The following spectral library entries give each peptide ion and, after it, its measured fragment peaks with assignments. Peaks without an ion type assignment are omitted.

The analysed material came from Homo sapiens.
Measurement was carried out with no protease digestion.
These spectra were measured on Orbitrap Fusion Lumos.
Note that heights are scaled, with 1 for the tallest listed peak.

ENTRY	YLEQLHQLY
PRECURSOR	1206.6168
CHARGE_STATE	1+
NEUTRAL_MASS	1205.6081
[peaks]
110.071; 0.52 imm. H | 136.076; 0.16 imm. Y
182.081; 0.17 y1 | 240.098; 0.16 internal EQ-H2O
249.159; 0.43 a2 | 251.150; 0.30 internal LH
258.108; 0.28 internal EQ | 266.124; 0.98 internal HQ
277.154; 0.54 b2 | 353.182; 0.15 internal LEQ-H2O
371.192; 0.34 internal LEQ | 379.208; 0.79 internal QLH
405.212; 0.27 y3-H2O | 406.196; 0.55 b3
423.223; 0.35 y3 | 484.275; 0.14 internal LEQL
508.250; 0.19 internal EQLH | 534.255; 0.73 b4
542.272; 0.13 y4-H2O | 560.281; 0.64 y4
619.344; 0.42 a5 | 647.339; 0.59 b5
756.402; 0.70 a6 | 784.397; 0.92 b6
801.425; 0.77 y6 | 884.459; 0.14 a7
895.430; 0.16 b7-NH3 | 912.456; 1.00 b7
1025.542; 0.19 b8 | 1189.589; 0.21 precursor-NH3
Confidence: 99%

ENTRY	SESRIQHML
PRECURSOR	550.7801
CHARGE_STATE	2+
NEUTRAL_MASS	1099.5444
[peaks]
110.071; 0.03 imm. H | 189.087; 0.02 a2
217.082; 0.01 b2 | 263.142; 0.05 y2
269.106; 0.01 internal HM | 400.200; 0.03 y3
460.214; 0.01 b4 | 541.776; 0.03 precursor-H2O^2
542.267; 0.02 precursor-NH3^2 | 573.297; 0.01 b5
673.358; 0.02 a6 | 701.357; 0.20 b6
810.419; 0.26 a7 | 821.388; 0.02 b7-NH3
838.415; 0.72 b7 | 884.476; 0.10 y7
941.460; 0.07 a8 | 969.452; 0.22 b8
1100.545; 1.00 precursor
Confidence: 99%

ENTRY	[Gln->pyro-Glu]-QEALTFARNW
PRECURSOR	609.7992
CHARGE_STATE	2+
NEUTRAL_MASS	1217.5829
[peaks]
215.138; 0.05 internal LT | 284.123; 0.04 a3
312.118; 0.10 b3 | 397.207; 0.13 a4
425.202; 0.05 b4 | 475.240; 0.13 y3
508.238; 0.22 b5-H2O | 526.249; 0.22 b5
546.277; 0.35 y4 | 655.307; 0.04 b6-H2O
693.345; 0.73 y5 | 777.368; 0.04 y6-NH3
794.393; 1.00 y6 | 900.454; 0.08 b8
907.480; 0.04 y7 | 1014.498; 0.11 b9
Confidence: 99%

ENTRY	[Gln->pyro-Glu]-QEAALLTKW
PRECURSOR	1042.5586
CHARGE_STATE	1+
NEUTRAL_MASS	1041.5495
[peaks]
212.139; 0.05 internal TK-H2O | 215.138; 0.06 internal LT
227.175; 0.03 internal LL | 230.149; 0.16 internal TK
256.164; 0.02 internal AAL | 284.123; 0.03 a3
312.118; 0.36 b3 | 328.222; 0.03 internal LLT
333.191; 0.16 y2 | 355.160; 0.19 a4
383.155; 1.00 b4 | 399.261; 0.02 internal ALLT
434.240; 0.09 y3 | 468.243; 0.10 a5
496.239; 0.44 b5 | 547.322; 0.04 y4
609.323; 0.05 b6 | 660.406; 0.03 y5
710.368; 0.06 b7 | 1024.548; 0.05 precursor-H2O
Confidence: 99%